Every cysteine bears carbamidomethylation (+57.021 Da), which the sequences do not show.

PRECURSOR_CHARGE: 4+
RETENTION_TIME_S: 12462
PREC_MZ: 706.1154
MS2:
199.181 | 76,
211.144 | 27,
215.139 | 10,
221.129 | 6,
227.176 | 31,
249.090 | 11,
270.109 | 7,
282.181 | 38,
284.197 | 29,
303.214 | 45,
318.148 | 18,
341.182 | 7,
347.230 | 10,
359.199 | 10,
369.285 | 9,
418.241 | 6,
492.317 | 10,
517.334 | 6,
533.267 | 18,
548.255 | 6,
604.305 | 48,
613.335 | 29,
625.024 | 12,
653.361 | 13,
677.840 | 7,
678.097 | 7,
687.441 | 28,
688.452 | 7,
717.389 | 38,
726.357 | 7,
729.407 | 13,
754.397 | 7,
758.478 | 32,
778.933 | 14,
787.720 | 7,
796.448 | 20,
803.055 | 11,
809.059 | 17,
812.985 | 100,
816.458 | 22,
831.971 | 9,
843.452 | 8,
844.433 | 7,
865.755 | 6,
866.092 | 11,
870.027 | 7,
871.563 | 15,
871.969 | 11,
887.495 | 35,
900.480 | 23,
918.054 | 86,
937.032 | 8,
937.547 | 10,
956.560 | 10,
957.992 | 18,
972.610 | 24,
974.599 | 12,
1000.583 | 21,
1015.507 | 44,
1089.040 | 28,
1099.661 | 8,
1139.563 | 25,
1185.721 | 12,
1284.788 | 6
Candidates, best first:
  IIGIM(ox)TFDDGGEVDDKVIAVLADDKR (confidence 65%)
  IIGIM(ox)TFDDGGEVDDKVIAVIADDKR (confidence 30%)
Neutral mass: 2820.432 Da
Peak identities, assuming the first: 303.214 [y2], 418.241 [y3], 533.267 [y4], 604.305 [y5], 717.389 [y6], 359.199 [y6 2+], 816.458 [y7], 887.495 [y8], 1000.583 [y9], 729.407 [y13 2+], 778.933 [y14 2+], 843.452 [y15 2+], 871.969 [y16 2+], 900.480 [y17 2+], 957.992 [y18 2+], 1015.507 [y19 2+], 1089.040 [y20 2+], 726.357 [y20 3+], 1139.563 [y21 2+], 809.059 [y22 3+], 865.755 [y24 3+], 677.840 [y25 4+], 227.176 [b2], 284.197 [b3], 199.181 [a2], 249.090 [internal-M(ox)T], 318.148 [internal-GIM(ox)], 678.097 [y25 4+ 13C], 866.092 [y24 3+ 13C]

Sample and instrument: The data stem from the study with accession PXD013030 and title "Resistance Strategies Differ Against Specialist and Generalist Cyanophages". Sample details: organism: Synechococcus; treatment: cyanophage infection. Protease used: trypsin. MS instrument: Q Exactive | fragmentation: HCD.